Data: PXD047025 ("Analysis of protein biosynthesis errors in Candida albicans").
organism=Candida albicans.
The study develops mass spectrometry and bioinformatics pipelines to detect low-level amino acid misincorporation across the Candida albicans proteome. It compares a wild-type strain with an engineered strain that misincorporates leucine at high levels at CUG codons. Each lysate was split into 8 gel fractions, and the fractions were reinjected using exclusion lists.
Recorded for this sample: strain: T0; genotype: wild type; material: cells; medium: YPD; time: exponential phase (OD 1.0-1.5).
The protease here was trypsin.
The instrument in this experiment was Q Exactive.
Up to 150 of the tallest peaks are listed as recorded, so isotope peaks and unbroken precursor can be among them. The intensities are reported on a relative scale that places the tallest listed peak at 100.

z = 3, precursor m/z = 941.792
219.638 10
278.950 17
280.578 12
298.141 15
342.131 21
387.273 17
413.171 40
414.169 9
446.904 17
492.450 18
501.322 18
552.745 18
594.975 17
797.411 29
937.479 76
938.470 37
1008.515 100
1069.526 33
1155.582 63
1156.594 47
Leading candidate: DPEAISLAWSADGQNLFAGYTDNVIR [probable]
Mods: none
Theoretical neutral mass: 2822.3511 Da
Matched intensity: 70%
Bonds covered: 8 of 25
Measured neutral mass: 2822.354 Da
What each peak is: 1008.52 (y(9)) | 937.48 (y(8)) | 1155.58 (y(10)) | 1156.59 (y(10) isotope) | 413.17 (b(4)) | 797.41 (b(8)) | 342.13 (b(3)) | 501.32 (y(4)) | 387.27 (y(3)) | 298.14 (internal PEA)